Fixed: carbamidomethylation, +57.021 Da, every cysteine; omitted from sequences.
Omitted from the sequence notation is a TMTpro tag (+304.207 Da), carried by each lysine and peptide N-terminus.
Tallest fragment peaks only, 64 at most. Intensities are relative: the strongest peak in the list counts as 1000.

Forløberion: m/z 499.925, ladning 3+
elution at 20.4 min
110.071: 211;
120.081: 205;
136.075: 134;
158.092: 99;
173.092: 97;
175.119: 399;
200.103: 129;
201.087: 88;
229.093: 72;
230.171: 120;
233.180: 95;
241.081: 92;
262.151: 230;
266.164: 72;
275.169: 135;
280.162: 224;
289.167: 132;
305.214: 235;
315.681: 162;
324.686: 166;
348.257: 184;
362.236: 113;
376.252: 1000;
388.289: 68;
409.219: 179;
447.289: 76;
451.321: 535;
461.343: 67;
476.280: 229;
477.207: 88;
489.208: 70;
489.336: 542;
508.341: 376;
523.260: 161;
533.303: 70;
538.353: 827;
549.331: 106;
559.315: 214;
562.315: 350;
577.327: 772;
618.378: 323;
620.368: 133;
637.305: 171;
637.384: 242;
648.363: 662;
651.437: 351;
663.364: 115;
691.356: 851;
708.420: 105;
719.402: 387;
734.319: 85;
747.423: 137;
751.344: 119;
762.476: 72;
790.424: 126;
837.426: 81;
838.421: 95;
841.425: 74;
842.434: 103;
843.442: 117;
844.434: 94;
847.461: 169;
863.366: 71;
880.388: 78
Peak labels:
120.08  F immonium
158.09  y1-NH3
175.12  y1
262.15  y2
305.21  intact tag
348.26  a1
376.25  b1
409.22  y3
461.34  a2
489.34  b2
523.26  y4
618.38  b3
637.31  y5
734.32  y6-NH3
747.42  b4
751.34  y6
843.44  b5-H2O
844.43  b5-NH3
863.37  y7-NH3
880.39  y7
Assignment: ALEENNNFSR, probability 99%
Formula: C57[13C]7H101N17[15N]2O22
Matched intensity: 32%
Taxon: Homo sapiens
Measured neutral mass: 1496.753 Da
Order not fixed by the main ion series: none

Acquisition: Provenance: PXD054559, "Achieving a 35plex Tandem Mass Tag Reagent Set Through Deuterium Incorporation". The sample was obtained from Homo sapiens. The study extends TMTpro isobaric tagging to a 35-plex set by adding deuterium-containing reporter variants, normalising non-deuterated and deuterated channels as separate sub-plexes joined by a bridge channel. The approach was applied to compare protein expression between human cell lines and to a cysteine chemoproteomics experiment for compounds binding Pin1 cysteine-113. Sample details: material: cells. Protease used: trypsin. Precursor fragmentation: HCD.